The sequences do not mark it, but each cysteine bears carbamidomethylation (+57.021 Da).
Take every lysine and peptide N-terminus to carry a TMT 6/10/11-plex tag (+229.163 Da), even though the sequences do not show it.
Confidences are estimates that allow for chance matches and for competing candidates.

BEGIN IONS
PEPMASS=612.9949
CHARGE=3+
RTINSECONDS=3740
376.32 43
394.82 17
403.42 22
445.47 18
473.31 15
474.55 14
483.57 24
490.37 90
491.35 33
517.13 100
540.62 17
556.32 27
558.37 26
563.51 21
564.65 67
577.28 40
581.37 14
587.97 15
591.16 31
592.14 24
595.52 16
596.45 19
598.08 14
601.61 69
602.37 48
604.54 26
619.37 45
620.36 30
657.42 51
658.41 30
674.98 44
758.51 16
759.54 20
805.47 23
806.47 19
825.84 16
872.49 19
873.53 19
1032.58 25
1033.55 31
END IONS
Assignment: TQVVTNCWENK (confidence 99%)
Modified residues: only the fixed ones; Theoretical neutral mass: 1835.9606 Da; Error: +1.3 ppm; Intensity explained: 47%; Bonds covered: 8 of 10; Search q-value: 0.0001; From protein: Kelch-like protein 15 (KLHL15, Q96M94); Residues: 461-471
Identified fragments: {"376.32": "y1", "403.42": "y4^2", "473.31": "y2-NH3", "483.57": "y5^2", "490.37": "y2", "491.35": "y2 iso1", "517.13": "b7^2", "540.62": "y6^2", "558.37": "b3", "591.16": "y7^2", "619.37": "y3", "657.42": "b4", "758.51": "b5", "805.47": "y4", "872.49": "b6", "1032.58": "b7"}

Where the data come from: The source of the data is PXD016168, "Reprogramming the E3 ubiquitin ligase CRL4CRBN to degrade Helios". Sample organism: Homo sapiens. Conditions of this sample: run type: fraction series; strain: Jurkat; material: cells; health: T-cell acute lymphoblastic leukemia cell line; time: 4 hours; tmt channels: vehicle (DMSO) x3, ALV1 1 µM, ALV2 1 µM; fraction: 3. Proteolysis was carried out with trypsin. The spectra come from Orbitrap Fusion Lumos, and fragmentation was by CID. Fragment masses are of low resolution, good to about 0.5 m/z.